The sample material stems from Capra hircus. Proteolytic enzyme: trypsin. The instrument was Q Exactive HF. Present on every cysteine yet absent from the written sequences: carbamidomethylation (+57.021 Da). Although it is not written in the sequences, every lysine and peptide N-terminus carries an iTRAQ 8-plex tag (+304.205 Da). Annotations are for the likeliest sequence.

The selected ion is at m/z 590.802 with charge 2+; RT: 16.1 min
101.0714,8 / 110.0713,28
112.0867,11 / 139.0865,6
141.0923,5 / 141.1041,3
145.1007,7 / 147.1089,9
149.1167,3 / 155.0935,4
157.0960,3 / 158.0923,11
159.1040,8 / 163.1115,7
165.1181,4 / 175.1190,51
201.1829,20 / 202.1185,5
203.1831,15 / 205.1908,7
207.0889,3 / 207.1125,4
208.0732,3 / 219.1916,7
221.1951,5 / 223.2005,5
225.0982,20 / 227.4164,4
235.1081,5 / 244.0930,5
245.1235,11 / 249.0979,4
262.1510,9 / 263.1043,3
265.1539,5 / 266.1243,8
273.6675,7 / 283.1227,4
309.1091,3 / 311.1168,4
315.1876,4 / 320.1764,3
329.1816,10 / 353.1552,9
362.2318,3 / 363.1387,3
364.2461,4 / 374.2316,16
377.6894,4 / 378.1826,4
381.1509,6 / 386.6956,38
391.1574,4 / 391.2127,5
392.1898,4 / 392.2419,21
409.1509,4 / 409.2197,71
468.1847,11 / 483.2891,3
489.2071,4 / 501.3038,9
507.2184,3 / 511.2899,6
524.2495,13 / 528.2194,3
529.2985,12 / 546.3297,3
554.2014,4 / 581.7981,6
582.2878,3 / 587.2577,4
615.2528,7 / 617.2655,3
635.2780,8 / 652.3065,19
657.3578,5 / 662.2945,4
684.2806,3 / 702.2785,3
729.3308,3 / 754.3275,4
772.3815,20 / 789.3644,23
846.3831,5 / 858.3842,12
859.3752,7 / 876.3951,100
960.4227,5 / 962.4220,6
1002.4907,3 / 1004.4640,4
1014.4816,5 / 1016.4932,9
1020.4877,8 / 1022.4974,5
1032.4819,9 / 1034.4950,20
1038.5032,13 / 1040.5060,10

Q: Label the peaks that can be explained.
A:
| m/z | ion |
|---|---|
| 175.1190 | y1 |
| 262.1510 | y2 |
| 409.2197 | y3 |
| 524.2495 | y4 |
| 652.3065 | y5 |
| 789.3644 | y6 |
| 392.2419 | b1 |
| 529.2985 | b2 |
| 657.3578 | b3 |
| 772.3815 | b4 |
| 386.6956 | b4++ |
| 158.0923 | y1-NH3 |
| 245.1235 | y2-NH3 |
| 391.2127 | y3-H2O |
| 392.1898 | y3-NH3 |
| 507.2184 | y4-NH3 |
| 635.2780 | y5-NH3 |
| 511.2899 | b2-H2O |
| 377.6894 | b4-H2O++ |
| 378.1826 | b4-NH3++ |
| 364.2461 | a1 |
| 501.3038 | a2 |
| 581.7981 | p-H2O++ |
| 582.2878 | p-NH3++ |
| 207.1125 | int FS-CO |
| 235.1081 | int FS |
| 244.0930 | int QD |
| 263.1043 | int DF |
| 266.1243 | int HQ |
| 381.1509 | int HQD |
| 528.2194 | int HQDF |
| 101.0714 | immonium Q |
| 110.0713 | immonium H |
| 112.0867 | immonium R-NH3 |

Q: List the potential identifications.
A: SHQDFSR
Assignment confidence: very high
Other contenders: none close

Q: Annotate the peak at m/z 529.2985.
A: You are looking at b2 at m/z 529.2985, which corresponds to the first 2 residues (SH), charge 1+.

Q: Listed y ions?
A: y1, y2, y3, y4, y5 and y6.